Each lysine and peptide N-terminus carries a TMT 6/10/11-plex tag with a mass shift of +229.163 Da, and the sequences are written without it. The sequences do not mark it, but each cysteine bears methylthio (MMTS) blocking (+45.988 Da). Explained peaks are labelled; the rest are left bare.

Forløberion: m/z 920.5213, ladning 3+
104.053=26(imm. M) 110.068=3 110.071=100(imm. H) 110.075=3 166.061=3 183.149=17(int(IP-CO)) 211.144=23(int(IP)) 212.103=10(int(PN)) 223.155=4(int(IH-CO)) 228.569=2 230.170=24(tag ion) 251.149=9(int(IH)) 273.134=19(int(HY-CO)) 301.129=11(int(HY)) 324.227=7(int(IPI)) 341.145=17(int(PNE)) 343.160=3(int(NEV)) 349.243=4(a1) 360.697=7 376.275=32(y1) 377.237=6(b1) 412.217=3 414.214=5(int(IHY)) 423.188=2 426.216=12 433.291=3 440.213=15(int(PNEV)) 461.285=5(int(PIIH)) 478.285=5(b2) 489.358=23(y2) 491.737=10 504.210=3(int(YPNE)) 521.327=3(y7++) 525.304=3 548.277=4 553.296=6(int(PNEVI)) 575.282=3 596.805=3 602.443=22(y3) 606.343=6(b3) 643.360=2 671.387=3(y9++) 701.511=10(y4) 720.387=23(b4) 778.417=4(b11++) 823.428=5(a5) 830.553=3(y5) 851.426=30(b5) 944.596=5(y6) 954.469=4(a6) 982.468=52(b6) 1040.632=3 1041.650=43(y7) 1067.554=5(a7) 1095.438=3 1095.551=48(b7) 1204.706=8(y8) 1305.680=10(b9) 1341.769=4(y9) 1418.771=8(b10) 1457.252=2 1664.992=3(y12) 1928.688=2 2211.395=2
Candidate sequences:
  FTQNMMIPIIHYPNEVIIK (prob. 99%)
Mods: only the fixed ones
Formula: C123[13C]8H209N27[15N]2O31S2
Precursor error: +3.7 ppm
Intensity explained: 90%
Bonds covered: 17 of 18
Protein match: NAD(P)H oxidoreductase RTN4IP1, mitochondrial (RTN4IP1, A0A5F9D5D1)
Protein positions: 59-77
Taxon: Oryctolagus cuniculus
Observed mass: 2758.542 Da
Order not fixed by the main ion series: P8-I9

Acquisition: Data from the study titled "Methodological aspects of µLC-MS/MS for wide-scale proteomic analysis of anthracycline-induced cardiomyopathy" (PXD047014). The sample was taken from Oryctolagus cuniculus. Sample details: strain: New Zealand White; material: left ventricular myocardium; tmt channels: daunorubicin-treated and saline control, 3 animals each. The peptides result from digestion with trypsin. These are HCD spectra acquired on Q Exactive.